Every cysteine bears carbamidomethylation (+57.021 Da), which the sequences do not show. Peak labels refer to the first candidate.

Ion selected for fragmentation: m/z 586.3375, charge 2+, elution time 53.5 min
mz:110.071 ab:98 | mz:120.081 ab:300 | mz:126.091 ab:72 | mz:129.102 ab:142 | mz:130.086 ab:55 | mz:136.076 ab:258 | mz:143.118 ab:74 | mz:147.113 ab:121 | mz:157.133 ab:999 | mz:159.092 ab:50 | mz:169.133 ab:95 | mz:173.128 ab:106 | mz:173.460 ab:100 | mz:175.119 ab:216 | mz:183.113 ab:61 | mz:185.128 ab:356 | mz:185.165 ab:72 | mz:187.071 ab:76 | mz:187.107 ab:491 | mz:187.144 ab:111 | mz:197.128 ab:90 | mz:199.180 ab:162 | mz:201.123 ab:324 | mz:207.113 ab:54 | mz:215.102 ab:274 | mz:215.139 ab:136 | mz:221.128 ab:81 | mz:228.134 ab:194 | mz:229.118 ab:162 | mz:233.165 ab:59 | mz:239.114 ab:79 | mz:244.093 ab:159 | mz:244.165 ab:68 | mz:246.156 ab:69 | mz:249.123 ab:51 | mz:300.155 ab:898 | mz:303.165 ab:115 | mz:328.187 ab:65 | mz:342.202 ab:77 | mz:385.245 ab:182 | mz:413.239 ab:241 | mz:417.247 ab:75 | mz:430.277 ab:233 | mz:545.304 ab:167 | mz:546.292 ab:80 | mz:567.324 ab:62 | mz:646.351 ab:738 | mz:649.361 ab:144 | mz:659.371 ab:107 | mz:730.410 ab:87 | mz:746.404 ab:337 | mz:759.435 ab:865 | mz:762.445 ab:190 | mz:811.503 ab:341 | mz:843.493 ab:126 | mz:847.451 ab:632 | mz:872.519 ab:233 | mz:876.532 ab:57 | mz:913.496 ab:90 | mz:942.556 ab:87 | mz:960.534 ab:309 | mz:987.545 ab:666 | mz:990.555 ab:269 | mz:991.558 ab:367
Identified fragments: 175.119 (y(1) +R), 246.156 (y(2) +A), 430.277 (y(4) +AI), 545.304 (y(5) +D), 646.351 (y(6) +T), 759.435 (y(7) +I), 872.519 (y(8) +I), 987.545 (y(9) +D), 185.128 (b(2) +AI), 300.155 (b(3) +D), 413.239 (b(4) +I), 157.133 (a(2)), 385.245 (a(4)), 187.071 (internal DA), 187.144 (internal IT-CO), 197.128 (internal IT-H2O), 201.123 (internal ID-CO), 215.139 (internal IT), 229.118 (internal ID), 342.202 (internal IDI)
Leading candidate: AIDIITDAIAR
Est. probability: 0.99
Modified residues: none | Molecular formula: C51H90N14O17 | Backbone bonds with an ion: 8 of 10 | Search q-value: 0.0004

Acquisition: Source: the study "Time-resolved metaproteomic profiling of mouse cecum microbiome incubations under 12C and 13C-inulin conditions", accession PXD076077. Protease for the digest: trypsin. MS/MS on Orbitrap Fusion, fragmentation by HCD.